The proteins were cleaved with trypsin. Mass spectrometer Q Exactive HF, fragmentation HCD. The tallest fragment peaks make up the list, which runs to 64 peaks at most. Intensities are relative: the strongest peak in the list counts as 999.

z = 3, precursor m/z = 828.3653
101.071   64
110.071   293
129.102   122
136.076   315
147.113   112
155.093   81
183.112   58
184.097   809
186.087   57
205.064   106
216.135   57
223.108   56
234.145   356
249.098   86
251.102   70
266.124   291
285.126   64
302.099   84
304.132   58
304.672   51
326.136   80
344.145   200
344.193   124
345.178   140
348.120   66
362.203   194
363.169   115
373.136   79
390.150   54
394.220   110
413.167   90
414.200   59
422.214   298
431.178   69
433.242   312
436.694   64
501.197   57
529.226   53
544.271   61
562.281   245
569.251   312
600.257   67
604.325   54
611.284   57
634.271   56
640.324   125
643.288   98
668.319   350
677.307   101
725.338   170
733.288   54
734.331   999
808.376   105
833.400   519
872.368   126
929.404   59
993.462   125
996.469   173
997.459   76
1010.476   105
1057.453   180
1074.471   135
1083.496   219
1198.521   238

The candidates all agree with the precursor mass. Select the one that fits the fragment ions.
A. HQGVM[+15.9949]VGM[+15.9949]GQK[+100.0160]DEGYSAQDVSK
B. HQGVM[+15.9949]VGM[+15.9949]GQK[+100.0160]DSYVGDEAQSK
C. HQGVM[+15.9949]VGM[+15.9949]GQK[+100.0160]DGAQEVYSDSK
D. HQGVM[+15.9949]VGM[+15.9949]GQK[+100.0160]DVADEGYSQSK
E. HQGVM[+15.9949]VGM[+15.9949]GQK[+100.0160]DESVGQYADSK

(B)
Matched fragment ions of the b and y series: 17 for A, 24 for B, 18 for C, 18 for D and 17 for E.

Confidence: 99%
Labelled peaks:
101.071	Imm-Q
110.071	Imm-H
129.102	y1-18
136.076	Imm-Y
147.113	y1
186.087	int(QG)
205.064	int(GM[+15.9949])
216.135	y2-18
223.108	int(SY-28)
234.145	y2
249.098	b2-17
251.102	int(SY)
266.124	b2
285.126	b5(2+)
302.099	int(GDE)
304.132	int(GVM[+15.9949])
344.145	int(K[+100.0160]D)
344.193	y3-18
345.178	y3-17
362.203	y3
363.169	b7(2+)
373.136	int(GDEA)
394.220	a4
413.167	int(K[+100.0160]DS-18)
414.200	int(GQK[+100.0160])
422.214	b4
431.178	int(K[+100.0160]DS)
433.242	y4
436.694	b8(2+)
529.226	b10(2+)
544.271	y5-18
562.281	y5
569.251	b5
634.271	b11-18(2+)
640.324	a6
643.288	b11(2+)
668.319	b6
677.307	y6
725.338	b7
734.331	y7
808.376	b8-64
833.400	y8
872.368	b8
929.404	b9
993.462	b10-64
996.469	y9
1057.453	b10
1083.496	y10
1198.521	y11